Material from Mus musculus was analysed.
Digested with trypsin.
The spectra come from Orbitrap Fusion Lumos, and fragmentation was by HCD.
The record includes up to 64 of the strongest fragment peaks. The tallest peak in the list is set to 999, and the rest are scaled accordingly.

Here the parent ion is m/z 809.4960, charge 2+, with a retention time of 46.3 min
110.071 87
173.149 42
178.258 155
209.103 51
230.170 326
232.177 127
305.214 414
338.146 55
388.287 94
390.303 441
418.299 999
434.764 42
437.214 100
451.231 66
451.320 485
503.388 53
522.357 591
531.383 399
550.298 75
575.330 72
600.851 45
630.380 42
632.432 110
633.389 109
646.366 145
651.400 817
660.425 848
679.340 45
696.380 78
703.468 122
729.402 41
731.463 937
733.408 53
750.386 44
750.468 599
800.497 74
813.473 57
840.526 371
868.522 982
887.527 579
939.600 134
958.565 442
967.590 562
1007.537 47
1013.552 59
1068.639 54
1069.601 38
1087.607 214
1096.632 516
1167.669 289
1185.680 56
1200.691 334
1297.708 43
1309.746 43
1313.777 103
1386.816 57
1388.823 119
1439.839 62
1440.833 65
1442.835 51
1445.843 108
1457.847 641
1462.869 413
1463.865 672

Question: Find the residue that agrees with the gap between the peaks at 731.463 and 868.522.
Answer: Gap of 137.059 observed, consistent with residue mass 137.059 for histidine (H).

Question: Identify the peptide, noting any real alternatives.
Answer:
- (+304.21)-ILEAHVEAK(+304.21) (very high, 99%)

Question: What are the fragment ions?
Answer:
ion	m/z
immonium H	110.07
AH internal	209.10
cleaved tag	305.21
EAH internal	338.15
a1	390.30
b1	418.30
b5(2+)	434.76
EAHV internal	437.21
LEAH internal	451.23
y1	451.32
a2	503.39
y2	522.36
b2	531.38
b8-18(2+)	575.33
y8(2+)	600.85
a3	632.43
y3-18	633.39
y3	651.40
b3	660.43
a4	703.47
b4	731.46
y4	750.47
p-18(2+)	800.50
a5	840.53
b5	868.52
y5	887.53
a6	939.60
y6	958.57
b6	967.59
a7	1068.64
y7-18	1069.60
y7	1087.61
b7	1096.63
b8	1167.67
y8	1200.69